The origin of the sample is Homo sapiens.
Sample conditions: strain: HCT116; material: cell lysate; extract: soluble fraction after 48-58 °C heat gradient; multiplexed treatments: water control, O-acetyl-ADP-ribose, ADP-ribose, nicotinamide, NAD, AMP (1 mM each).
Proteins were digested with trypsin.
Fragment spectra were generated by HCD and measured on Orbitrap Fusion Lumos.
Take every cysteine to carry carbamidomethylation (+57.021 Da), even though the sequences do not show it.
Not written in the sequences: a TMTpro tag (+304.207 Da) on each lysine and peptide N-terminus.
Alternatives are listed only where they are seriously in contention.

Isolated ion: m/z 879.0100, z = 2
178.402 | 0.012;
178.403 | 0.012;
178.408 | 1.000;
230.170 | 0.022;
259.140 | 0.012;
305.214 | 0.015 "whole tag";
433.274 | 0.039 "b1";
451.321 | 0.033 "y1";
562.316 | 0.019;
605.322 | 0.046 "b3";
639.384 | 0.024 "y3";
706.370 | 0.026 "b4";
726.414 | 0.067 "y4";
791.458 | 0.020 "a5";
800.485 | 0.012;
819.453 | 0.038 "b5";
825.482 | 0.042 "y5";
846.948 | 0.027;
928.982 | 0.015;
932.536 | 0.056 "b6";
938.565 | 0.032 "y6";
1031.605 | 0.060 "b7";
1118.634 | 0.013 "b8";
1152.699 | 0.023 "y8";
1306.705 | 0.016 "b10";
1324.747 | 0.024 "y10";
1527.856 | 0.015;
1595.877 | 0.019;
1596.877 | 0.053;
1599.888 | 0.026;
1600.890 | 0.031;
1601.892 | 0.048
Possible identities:
1. QGDTILVSGMK (99%)
Theoretical neutral mass: 1756.0050 Da
Precursor error: +0.3 ppm
Explained intensity: 30%
Bond coverage: 8 of 10
Order taken from the database: G2-D3, G9-M10